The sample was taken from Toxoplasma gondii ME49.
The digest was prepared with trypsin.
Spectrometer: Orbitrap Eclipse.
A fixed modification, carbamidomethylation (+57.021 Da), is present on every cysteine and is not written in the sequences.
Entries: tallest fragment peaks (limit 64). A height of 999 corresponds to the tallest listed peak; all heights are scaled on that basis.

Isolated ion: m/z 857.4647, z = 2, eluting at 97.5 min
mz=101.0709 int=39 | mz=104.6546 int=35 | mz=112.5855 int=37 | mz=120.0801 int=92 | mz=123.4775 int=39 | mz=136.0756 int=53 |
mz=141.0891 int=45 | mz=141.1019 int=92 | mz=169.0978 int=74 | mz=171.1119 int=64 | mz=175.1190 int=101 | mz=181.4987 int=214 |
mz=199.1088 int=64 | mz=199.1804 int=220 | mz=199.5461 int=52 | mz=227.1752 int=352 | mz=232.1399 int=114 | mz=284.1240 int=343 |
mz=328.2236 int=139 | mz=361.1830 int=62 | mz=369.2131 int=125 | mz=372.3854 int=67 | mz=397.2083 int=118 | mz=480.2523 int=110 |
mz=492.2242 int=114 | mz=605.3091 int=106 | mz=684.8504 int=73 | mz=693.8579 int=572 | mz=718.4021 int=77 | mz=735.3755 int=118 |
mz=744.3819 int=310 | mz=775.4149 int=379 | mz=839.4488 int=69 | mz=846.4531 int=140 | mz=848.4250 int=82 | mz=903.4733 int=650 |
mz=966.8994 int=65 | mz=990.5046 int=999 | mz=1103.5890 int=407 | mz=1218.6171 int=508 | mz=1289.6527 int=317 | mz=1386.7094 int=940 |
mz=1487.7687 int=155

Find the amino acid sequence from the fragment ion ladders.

Precursor (2+) at m/z 857.4647: neutral mass 1712.915 Da.

y-ion ladder, read starting at the C-terminus, from H2O plus a proton (19.018):
y1 175.1190: +156.1012 = R
y2 232.1399: +57.0209 = G
y3 361.1830: +129.0431 = E
y4 492.2242: +131.0412 = M
y5 605.3091: +113.0849 = L/I
y7 775.4149: +170.1058 = tentatively A + V, or G + L/I, order unknown
y8 846.4531: +71.0382 = A
y9 903.4733: +57.0202 = G
y10 990.5046: +87.0313 = S
y11 1103.5890: +113.0844 = L/I
y12 1218.6171: +115.0281 = D
y13 1289.6527: +71.0356 = A
y14 1386.7094: +97.0567 = P
Subtracting the last y ion from MH+: 327.21 = a stretch that the mass alone does not identify

In the b series, reading runs from the N-terminus and begins at a proton (1.007):
b2 227.1752: +226.1679 = perhaps L/I + L/I
b3 328.2236: +101.0484 = T

From these steps alone: [226.1679]TPADLSGA[170.1058]LMEGR. L is written for L/I.

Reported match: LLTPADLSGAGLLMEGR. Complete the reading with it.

LL weighs 226.168, for the gap of 226.1679.
GL weighs 170.106, for the gap of 170.1058.
Total: 1712.913 Da calculated, 1712.915 Da from the precursor.

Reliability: 0.99
Ion assignments:
141.1019,internal-PA-CO
169.0978,internal-PA
171.1119,internal-GL
175.1190,y1
199.1088,internal-TP
199.1804,a2
227.1752,b2
232.1399,y2
284.1240,internal-PAD
328.2236,b3
361.1830,y3
397.2083,internal-PADL
492.2242,y4
605.3091,y5
684.8504,y14-H2O^2
693.8579,y14^2
735.3755,y15-H2O^2
744.3819,y15^2
775.4149,y7
846.4531,y8
903.4733,y9
990.5046,y10
1103.5890,y11
1218.6171,y12
1289.6527,y13
1386.7094,y14